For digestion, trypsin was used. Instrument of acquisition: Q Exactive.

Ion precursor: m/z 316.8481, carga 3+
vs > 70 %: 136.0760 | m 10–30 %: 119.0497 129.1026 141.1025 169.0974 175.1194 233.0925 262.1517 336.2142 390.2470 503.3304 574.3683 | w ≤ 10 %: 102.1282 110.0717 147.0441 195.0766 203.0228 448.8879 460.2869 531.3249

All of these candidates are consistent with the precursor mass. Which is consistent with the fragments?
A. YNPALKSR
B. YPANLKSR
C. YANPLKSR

A

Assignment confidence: high, 99%
Marked peaks: Imm-Y (136.0760), int PA-CO (141.1025), int PA (169.0974), y1 (175.1194), y2 (262.1517), y6++ (336.2142), y3 (390.2470), y4 (503.3304), y5 (574.3683)